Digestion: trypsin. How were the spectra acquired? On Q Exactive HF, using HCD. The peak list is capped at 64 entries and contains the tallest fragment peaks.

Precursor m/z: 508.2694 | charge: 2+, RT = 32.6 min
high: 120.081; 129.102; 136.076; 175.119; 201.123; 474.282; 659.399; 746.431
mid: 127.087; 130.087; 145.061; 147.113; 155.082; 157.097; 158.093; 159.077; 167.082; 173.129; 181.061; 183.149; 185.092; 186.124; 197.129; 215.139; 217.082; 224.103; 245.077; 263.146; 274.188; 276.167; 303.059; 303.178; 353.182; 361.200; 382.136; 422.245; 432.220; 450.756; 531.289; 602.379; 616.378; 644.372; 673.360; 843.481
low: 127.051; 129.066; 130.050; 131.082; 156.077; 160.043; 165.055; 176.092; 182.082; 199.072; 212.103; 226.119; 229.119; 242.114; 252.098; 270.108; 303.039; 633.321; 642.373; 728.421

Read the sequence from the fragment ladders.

The 2+ precursor ion, m/z 508.2694, has neutral mass 1014.524 Da.

y fragments, read from the C-terminus, starting with one water and one proton (19.018):
y1 175.119: +156.101 = R
y2 361.200: +186.081 = W
y3 474.282: +113.082 = L/I
y4 602.379: +128.097 = K
y5 659.399: +57.020 = G
y6 746.431: +87.032 = S
y7 843.481: +97.050 = P
The whole peptide (MH+) lies 172.05 above the last y ion, matching a gap that fits D + G (order open)

That gives <gap 172.05>PSGKLWR; these steps do not settle the rest. Mass does not tell L from I, so L stands for either.

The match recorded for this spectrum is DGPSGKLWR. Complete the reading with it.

- DG: calculated 172.048, observed 172.05
The whole peptide comes to 1014.525 Da, against 1014.524 measured.

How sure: 99%
Fragment assignments:
a2 145.06
y1-NH3 158.09
y1 175.12
a3 242.11
b3-H2O 252.10
b3 270.11
y2 361.20
y7²⁺ 422.25
y8²⁺ 450.76
y3 474.28
y4 602.38
y5-NH3 642.37
y5 659.40
y6-H2O 728.42
y6 746.43
y7 843.48